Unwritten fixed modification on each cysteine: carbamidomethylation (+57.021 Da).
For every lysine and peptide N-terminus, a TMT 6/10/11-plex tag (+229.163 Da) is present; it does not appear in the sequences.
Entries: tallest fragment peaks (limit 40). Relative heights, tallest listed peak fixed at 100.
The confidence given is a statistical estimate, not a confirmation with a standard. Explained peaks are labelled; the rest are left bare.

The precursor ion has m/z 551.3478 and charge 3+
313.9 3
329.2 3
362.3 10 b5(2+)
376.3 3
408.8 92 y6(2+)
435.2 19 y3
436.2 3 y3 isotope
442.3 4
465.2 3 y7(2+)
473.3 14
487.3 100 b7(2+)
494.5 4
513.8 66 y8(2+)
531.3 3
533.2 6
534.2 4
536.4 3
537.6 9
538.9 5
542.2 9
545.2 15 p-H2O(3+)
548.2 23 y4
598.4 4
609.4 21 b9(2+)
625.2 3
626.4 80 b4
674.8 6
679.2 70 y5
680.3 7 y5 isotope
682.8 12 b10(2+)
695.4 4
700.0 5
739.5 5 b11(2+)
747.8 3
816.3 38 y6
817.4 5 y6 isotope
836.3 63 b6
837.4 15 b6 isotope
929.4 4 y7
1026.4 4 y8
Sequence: LIGLPIHMLFLR, 99%
Elemental formula: C77[13C]4H135N18[15N]O15S | Calculated mass: 1651.0210 Da | Matched intensity: 87% | Bonds covered: 8 of 11 | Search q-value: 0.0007 | From protein: Uncharacterized protein (2310061I04Rik, Q3UM69)

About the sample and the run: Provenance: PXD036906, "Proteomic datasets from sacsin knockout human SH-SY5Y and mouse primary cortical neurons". The sample was sourced from Mus musculus. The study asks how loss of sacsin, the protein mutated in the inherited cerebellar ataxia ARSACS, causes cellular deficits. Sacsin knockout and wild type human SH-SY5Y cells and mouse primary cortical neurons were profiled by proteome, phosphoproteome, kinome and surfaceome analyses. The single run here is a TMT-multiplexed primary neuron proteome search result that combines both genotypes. The protease used was trypsin. Fragment ions were generated by CID. The fragment scans are low resolution (about ±0.5 m/z).